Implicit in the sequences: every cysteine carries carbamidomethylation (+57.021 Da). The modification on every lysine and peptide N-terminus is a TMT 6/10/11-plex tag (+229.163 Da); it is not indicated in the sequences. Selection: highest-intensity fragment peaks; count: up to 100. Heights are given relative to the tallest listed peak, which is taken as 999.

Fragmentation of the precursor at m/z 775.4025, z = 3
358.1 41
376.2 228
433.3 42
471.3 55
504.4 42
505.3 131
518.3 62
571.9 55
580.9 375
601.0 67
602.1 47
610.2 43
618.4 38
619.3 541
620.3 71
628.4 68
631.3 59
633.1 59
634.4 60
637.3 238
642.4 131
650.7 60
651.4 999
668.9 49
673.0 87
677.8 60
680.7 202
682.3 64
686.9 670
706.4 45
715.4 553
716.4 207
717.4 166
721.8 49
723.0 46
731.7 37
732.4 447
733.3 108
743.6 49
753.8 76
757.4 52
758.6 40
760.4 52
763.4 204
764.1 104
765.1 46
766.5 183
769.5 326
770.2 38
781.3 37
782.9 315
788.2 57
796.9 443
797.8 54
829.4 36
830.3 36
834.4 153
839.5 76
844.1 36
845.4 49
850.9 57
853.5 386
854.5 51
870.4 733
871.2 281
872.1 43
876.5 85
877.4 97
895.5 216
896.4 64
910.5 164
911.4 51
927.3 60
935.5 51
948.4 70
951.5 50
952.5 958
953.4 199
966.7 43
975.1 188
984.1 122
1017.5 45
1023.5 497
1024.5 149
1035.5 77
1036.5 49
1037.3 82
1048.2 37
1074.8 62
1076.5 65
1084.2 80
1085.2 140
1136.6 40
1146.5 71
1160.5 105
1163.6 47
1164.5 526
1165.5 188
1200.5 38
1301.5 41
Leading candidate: QLYEANSEHAGYLNEK (99%)
Molecular formula: C97[13C]8H160N24[15N]2O33
Calculated mass: 2323.1850 Da
Precursor mass error: +0.3 ppm
Matched intensity: 65%
Bonds covered: 15 of 15
Protein's organism: Homo sapiens
Precursor neutral mass: 2323.186 Da
Termini: one end was not made by the enzyme
Peak annotations: 376.2 y1+, 505.3 y2+, 619.3 y3+, 732.4 y4+, 895.5 y5+, 952.5 y6+, 1023.5 y7+, 1160.5 y8+, 580.9 y8++, 781.3 y12++, 984.1 y15++, 358.1 b1+, 471.3 b2+, 634.4 b3+, 763.4 b4+, 834.4 b5+, 948.4 b6+, 1035.5 b7+, 1164.5 b8+, 1301.5 b9+, 651.4 b9++, 686.9 b10++, 715.4 b11++, 796.9 b12++, 853.5 b13++, 910.5 b14++, 877.4 y5-H2O+, 1017.5 b7-H2O+, 1146.5 b8-H2O+, 642.4 b9-H2O++, 975.1 b15++ or y15-H2O++, 769.5 precursor-H2O+++, 620.3 y3+ iso1, 733.3 y4+ iso1, 896.4 y5+ iso1, 953.4 y6+ iso1, 1024.5 y7+ iso1, 1036.5 b7+ iso1, 1165.5 b8+ iso1

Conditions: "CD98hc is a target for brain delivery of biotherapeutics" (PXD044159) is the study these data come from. Sample from Homo sapiens. Digestion was done with trypsin. The fragmentation method was CID, and the measurements were made on Orbitrap Fusion. The fragment scans are low resolution (about ±0.5 m/z).